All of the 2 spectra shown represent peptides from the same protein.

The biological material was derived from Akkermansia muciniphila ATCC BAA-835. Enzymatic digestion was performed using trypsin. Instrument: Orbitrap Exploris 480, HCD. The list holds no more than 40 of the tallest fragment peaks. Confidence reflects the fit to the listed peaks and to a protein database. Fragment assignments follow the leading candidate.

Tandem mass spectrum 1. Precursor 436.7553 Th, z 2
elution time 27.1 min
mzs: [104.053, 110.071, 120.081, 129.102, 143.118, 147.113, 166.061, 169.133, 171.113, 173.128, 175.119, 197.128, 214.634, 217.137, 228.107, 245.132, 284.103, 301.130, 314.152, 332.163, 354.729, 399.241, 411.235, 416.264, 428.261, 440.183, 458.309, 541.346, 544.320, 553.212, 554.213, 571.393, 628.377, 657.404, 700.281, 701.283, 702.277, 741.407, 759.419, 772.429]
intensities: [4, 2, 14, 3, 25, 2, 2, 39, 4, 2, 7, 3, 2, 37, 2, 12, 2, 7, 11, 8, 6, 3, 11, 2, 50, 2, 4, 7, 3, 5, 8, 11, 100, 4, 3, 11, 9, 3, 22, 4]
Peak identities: y(1) +R at 175.12, y(4) +PGV at 428.26, y(4)++ at 214.63, y(5) +I at 541.35, y(6) +S at 628.38, y(7) +M at 759.42, b(2) +LM at 245.13, b(3) +S at 332.16, y(4)-NH3 at 411.24, y(7)-H2O at 741.41, b(3)-H2O at 314.15, a(2) at 217.14, imm. M at 104.05
Proposed sequence: LMSIPGVR
Chance of being right: 99%

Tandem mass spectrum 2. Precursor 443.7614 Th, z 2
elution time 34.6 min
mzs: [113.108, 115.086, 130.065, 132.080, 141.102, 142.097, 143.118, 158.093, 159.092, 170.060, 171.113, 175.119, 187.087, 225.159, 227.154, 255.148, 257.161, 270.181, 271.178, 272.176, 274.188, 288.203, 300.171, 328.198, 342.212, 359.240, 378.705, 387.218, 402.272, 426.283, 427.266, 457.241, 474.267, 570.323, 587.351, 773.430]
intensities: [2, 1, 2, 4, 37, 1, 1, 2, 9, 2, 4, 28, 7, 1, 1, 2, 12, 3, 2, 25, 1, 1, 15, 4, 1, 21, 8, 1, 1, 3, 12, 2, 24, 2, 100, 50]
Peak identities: y(1) +R at 175.12, y(2) +L at 288.20, y(3) +A at 359.24, y(4) +D at 474.27, y(5) +L at 587.35, y(6) +W at 773.43, y(6)++ at 387.22, b(2) +IW at 300.17, y(1)-NH3 at 158.09, y(2)-NH3 at 271.18, y(3)-NH3 at 342.21, y(4)-NH3 at 457.24, y(5)-NH3 at 570.32, y(6)-NH3++ at 378.71, a(2) at 272.18, imm. W at 159.09
Proposed sequence: IWLDALR
Chance of being right: 99%

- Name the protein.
  Transporter, hydrophobe/amphiphile efflux-1 (HAE1) family (Amuc_2030, B2UP69).

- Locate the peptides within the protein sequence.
  IWLDALR (186-192), LMSIPGVR (593-600).

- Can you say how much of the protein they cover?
  Residues covered: 15; residues in the protein: 1035; coverage: 1%.